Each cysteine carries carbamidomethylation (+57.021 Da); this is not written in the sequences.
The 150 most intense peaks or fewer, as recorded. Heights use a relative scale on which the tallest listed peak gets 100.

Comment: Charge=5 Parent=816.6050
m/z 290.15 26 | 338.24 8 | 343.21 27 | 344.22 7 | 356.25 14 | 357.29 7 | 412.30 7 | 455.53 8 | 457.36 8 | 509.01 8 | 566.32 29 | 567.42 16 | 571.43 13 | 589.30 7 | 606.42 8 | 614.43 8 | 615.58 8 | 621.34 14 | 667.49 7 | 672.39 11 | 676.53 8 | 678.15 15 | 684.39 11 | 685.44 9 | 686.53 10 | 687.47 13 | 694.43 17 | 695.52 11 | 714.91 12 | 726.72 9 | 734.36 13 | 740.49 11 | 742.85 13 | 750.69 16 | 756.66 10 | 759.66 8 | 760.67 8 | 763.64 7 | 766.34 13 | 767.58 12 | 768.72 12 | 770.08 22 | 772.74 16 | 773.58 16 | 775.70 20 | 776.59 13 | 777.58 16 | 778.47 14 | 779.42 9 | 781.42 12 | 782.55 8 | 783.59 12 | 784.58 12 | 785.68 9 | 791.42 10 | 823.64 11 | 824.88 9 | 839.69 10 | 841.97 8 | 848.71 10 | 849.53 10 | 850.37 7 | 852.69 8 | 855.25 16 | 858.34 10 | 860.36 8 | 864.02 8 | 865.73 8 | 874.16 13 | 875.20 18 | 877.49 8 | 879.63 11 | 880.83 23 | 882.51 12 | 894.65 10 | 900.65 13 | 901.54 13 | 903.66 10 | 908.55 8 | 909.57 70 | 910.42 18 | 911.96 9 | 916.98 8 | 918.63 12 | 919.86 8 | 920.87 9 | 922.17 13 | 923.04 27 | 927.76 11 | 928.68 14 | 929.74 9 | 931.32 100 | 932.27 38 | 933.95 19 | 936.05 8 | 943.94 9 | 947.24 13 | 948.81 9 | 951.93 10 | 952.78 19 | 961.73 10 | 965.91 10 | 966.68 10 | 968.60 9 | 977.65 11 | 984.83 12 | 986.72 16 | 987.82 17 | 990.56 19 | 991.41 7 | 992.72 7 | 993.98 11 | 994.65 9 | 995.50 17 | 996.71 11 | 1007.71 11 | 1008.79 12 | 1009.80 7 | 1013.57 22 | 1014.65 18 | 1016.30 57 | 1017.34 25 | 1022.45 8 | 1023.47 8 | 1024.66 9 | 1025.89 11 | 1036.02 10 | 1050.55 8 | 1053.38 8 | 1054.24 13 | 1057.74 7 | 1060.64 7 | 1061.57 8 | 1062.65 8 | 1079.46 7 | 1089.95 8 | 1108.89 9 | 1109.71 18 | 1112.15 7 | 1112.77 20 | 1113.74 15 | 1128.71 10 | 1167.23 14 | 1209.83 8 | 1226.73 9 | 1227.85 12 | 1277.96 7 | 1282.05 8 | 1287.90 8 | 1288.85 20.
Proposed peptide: FAHTNIESLVNKYDDDGEGITLFRPSHLTNKFEDR (0.99)
Modified residues: none; Chemical formula: C180H272N50O59; Theoretical neutral mass: 4077.9821 Da; Precursor mass error: +1.6 ppm; Share of listed intensity explained: 22%; Cleavages seen: 12 of 34; Residues whose order the peaks leave open: F1-H3, N5-I6, E7-L9, V10-N11, K12-Y13, D14-E18, G19-I20, T21-L28, T29-N30, F32-E33, D34-R35
Interpreted peaks:
ion	m/z
y2	290.15
b3-H2O	338.24
b3	356.25
b4	457.36
y4	566.32
b6	684.39
y5	694.43
b13++	759.66
y6-NH3	791.42
b8-H2O	882.51
y7	909.57
y7 isotope	910.42
y15++	931.32
b9	1013.57
b9 isotope	1014.65
y17++	1016.30
b11	1226.73

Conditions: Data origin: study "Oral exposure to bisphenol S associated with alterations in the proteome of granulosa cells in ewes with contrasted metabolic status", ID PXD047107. This one is from Ovis aries. The study examines how chronic oral bisphenol S exposure (0 or 50 µg/kg/day) affects the granulosa cell proteome of ewes on restricted or well-fed diets, in a 2x2 design with 4 pooled biological replicates per group. The sample: strain: Ile-de-France; material: granulosa cells from preovulatory follicles; fraction: gel band 1. Cleaved with trypsin. Source instrument: LTQ Orbitrap Velos. MS2 resolution: low (0.5 m/z tolerance).